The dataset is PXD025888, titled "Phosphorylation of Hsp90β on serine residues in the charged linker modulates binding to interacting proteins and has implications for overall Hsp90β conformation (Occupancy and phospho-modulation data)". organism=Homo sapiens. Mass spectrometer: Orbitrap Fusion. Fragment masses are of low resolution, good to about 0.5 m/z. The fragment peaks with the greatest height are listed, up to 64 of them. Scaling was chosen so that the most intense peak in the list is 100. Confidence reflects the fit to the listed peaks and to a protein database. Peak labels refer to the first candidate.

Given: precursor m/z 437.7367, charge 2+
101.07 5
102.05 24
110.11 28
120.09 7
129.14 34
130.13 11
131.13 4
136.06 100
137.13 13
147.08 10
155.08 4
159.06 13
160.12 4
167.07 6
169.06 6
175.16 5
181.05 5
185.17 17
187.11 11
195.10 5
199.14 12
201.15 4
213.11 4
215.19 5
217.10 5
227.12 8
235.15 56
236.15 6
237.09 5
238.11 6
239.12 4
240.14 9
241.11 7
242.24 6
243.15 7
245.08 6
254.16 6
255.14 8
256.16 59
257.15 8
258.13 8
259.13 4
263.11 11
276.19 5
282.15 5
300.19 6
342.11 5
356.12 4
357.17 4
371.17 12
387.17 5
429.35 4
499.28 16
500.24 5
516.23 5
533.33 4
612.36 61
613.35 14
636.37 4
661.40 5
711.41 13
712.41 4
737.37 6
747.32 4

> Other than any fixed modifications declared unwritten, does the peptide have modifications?
Yes, this peptide has a heavy SILAC label on R7.

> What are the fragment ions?
y5: 612.36
y2: 256.16
a2: 235.15
y1: 185.17
y4: 499.28
y5 M+1: 613.35
y6: 711.41
y3: 371.17
b2: 263.11
b2-H2O: 245.08
y4 M+1: 500.24
y6 M+1: 712.41

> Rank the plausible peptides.
YVLQDAR[Label:13C(6)15N(4)] - 0.99